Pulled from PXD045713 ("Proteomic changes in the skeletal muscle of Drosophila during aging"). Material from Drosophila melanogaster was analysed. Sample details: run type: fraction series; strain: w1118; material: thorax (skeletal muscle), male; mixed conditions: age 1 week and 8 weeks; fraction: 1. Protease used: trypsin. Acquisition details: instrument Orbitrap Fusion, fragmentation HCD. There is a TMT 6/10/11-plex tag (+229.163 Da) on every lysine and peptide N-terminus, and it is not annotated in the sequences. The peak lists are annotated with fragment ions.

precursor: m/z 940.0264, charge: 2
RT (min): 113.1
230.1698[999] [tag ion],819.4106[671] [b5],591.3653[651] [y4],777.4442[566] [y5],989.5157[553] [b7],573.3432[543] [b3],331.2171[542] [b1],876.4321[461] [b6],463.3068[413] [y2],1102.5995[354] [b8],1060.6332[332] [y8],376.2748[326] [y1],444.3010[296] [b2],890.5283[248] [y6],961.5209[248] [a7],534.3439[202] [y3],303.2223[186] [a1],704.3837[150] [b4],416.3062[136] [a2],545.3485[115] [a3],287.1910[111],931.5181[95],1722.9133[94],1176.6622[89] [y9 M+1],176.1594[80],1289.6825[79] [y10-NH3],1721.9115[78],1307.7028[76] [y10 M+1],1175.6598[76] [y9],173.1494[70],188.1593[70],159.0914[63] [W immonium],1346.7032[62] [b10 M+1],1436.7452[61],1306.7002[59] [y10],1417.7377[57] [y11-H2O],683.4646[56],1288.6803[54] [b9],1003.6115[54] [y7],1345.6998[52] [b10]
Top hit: TIEMDGLLWGASK, 99%
Mods: only the fixed ones
Calculated monoisotopic mass: 1878.0327 Da
Precursor error: +3.0 ppm
Intensity explained: 92%
Backbone bonds with an ion: 12 of 12
From protein: Probable elongation factor 1-beta (eEF1beta, O96827)
Taxon: Drosophila melanogaster
Order taken from the database: none